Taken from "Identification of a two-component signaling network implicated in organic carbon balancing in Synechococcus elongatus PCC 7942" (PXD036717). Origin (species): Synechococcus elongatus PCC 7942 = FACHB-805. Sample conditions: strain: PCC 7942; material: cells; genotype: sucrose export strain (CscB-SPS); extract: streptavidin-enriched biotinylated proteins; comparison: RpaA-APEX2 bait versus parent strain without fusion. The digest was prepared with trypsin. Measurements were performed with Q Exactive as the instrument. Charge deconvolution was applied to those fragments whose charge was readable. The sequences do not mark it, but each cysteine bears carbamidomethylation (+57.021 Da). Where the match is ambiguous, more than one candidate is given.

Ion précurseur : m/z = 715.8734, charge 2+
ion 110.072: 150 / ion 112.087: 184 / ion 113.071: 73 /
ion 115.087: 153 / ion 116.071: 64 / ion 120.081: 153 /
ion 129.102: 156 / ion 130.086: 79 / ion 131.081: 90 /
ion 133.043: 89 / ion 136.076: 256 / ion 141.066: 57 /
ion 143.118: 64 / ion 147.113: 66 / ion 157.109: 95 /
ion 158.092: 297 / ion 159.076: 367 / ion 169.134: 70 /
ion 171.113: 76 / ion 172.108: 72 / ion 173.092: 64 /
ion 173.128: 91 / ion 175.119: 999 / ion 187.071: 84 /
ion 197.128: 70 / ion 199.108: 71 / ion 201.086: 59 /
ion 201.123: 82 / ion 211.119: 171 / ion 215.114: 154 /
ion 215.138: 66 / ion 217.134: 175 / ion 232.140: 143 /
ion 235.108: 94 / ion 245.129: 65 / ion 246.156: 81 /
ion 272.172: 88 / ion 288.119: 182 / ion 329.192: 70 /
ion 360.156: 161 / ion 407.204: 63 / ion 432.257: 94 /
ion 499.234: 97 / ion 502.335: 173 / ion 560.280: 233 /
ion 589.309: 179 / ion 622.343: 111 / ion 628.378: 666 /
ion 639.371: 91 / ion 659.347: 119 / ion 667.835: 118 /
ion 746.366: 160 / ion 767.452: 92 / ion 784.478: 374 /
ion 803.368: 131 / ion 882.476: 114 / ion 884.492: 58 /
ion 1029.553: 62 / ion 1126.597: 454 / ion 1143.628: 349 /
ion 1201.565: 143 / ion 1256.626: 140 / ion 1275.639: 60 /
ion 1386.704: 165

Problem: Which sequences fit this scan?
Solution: TGEPFDRPVTVGR [99%]

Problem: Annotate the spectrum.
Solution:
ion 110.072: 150 n/a / ion 112.087: 184 imm(R-NH3) / ion 113.071: 73 n/a /
ion 115.087: 153 n/a / ion 116.071: 64 n/a / ion 120.081: 153 imm(F) /
ion 129.102: 156 n/a / ion 130.086: 79 n/a / ion 131.081: 90 a2 /
ion 133.043: 89 n/a / ion 136.076: 256 n/a / ion 141.066: 57 b2-H2O /
ion 143.118: 64 n/a / ion 147.113: 66 n/a / ion 157.109: 95 y1-H2O /
ion 158.092: 297 y1-NH3 / ion 159.076: 367 b2 / ion 169.134: 70 PV-CO internal /
ion 171.113: 76 n/a / ion 172.108: 72 n/a / ion 173.092: 64 n/a /
ion 173.128: 91 VT-CO internal / ion 175.119: 999 y1 / ion 187.071: 84 GE internal /
ion 197.128: 70 PV internal / ion 199.108: 71 n/a / ion 201.086: 59 n/a /
ion 201.123: 82 VT internal / ion 211.119: 171 n/a / ion 215.114: 154 y2-NH3 /
ion 215.138: 66 n/a / ion 217.134: 175 PF-CO internal / ion 232.140: 143 y2 /
ion 235.108: 94 n/a / ion 245.129: 65 PF internal / ion 246.156: 81 n/a /
ion 272.172: 88 n/a / ion 288.119: 182 b3 / ion 329.192: 70 n/a /
ion 360.156: 161 PFD internal / ion 407.204: 63 n/a / ion 432.257: 94 y4 /
ion 499.234: 97 n/a / ion 502.335: 173 n/a / ion 560.280: 233 n/a /
ion 589.309: 179 n/a / ion 622.343: 111 n/a / ion 628.378: 666 y6 /
ion 639.371: 91 n/a / ion 659.347: 119 n/a / ion 667.835: 118 n/a /
ion 746.366: 160 n/a / ion 767.452: 92 y7-NH3 / ion 784.478: 374 y7 /
ion 803.368: 131 b7 / ion 882.476: 114 y8-NH3 / ion 884.492: 58 n/a /
ion 1029.553: 62 y9-NH3 / ion 1126.597: 454 y10-NH3 / ion 1143.628: 349 y10 /
ion 1201.565: 143 n/a / ion 1256.626: 140 b12 / ion 1275.639: 60 n/a /
ion 1386.704: 165 n/a